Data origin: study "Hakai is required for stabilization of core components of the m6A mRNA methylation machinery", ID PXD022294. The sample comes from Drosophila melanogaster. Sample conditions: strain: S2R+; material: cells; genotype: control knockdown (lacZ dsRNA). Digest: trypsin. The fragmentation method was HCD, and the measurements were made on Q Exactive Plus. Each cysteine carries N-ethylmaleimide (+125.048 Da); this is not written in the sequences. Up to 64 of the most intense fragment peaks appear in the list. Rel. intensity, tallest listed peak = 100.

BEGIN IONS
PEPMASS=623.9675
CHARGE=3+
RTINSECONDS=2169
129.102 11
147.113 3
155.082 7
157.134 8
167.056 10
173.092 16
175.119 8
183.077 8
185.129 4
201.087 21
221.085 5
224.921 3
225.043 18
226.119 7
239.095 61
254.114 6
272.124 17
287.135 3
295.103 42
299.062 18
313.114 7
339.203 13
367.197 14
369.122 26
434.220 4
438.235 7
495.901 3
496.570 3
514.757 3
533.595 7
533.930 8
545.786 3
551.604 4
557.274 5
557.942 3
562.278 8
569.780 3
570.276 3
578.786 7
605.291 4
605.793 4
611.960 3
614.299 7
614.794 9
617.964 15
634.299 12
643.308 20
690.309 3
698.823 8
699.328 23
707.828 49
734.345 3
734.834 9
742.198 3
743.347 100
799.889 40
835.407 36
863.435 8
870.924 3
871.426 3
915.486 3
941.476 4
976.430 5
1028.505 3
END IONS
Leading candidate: EAALAEEQSNKHQMQR (confidence 99%)
Mods: none
Chemical formula: C75H124N26O28S
Error: +0.4 ppm
Intensity explained: 59%
Bond coverage: 12 of 15
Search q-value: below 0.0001
Protein match: Exportin-1 (emb, Q9TVM2)
Location: 1030-1045
Protein's organism: Drosophila melanogaster
Stretches of unproven order: N10-H12, M14-Q15
Ion assignments: 157.13 int(AL-CO), 173.09 a(2)+, 175.12 y(1)+, 183.08 b(2)-H2O+, 185.13 int(AL), 201.09 b(2)+, 254.11 b(3)-H2O+, 272.12 b(3)+, 367.20 b(4)-H2O+, 434.22 y(3)+, 438.24 b(5)-H2O+, 514.76 y(8)++, 533.60 y(13)+++, 533.93 y(13)+++ isotope, 557.27 y(14)+++, 562.28 y(4)+, 569.78 y(9)-H2O++, 570.28 y(9)-NH3++, 578.79 y(9)++, 617.96 p-H2O+++, 634.30 y(10)-H2O++, 643.31 y(10)++, 698.82 y(11)-H2O++, 707.83 y(11)++, 734.35 y(12)-H2O++, 734.83 y(12)-NH3++, 743.35 y(12)++, 799.89 y(13)++, 835.41 y(14)++, 870.92 y(15)++, 871.43 y(15)++ isotope, 941.48 y(7)+, 1028.51 y(8)+